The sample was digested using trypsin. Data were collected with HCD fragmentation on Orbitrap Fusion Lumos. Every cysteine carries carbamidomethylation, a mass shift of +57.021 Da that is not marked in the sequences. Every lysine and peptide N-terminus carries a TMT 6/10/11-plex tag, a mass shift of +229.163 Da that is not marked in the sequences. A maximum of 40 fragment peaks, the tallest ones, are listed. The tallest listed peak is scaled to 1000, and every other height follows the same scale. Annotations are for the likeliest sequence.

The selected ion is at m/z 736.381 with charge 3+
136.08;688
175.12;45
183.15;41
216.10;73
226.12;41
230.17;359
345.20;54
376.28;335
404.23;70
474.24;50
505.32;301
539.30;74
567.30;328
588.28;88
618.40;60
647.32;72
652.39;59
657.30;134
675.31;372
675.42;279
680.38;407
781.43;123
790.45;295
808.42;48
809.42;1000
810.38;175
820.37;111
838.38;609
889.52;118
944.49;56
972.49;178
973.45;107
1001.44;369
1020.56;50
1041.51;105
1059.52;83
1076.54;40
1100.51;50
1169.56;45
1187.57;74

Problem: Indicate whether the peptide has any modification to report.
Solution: Negative.

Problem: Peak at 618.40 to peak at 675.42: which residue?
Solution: Here the gap is 57.02, a match for glycine (G) with its residue mass of 57.02.

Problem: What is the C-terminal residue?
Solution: Residue: lysine (K).

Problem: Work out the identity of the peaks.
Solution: 809.42 -> b5; 136.08 -> immonium Y; 680.38 -> b4; 230.17 -> cleaved tag; 376.28 -> y1; 567.30 -> b3; 505.32 -> y2; 790.45 -> y5; 675.42 -> y4; 972.49 -> b6; 781.43 -> a5; 889.52 -> y6; 1041.51 -> b7-H2O; 1059.52 -> b7; 539.30 -> a3; 1187.57 -> b8; 216.10 -> internal SQ; 404.23 -> b2; 618.40 -> y3; 652.39 -> a4; 944.49 -> a6; 1020.56 -> y7; 1169.56 -> b8-H2O

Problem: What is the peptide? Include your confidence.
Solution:
- SSYLEYSQMVDGLEK, probability 0.99

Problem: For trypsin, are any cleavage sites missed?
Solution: No missed sites.

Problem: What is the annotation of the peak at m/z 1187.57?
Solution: The peak at m/z 1187.57 is b8: the first 8 residues (SSYLEYSQ), charge 1+.

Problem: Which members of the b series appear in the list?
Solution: b2, b3, b4, b5, b6, b7 and b8.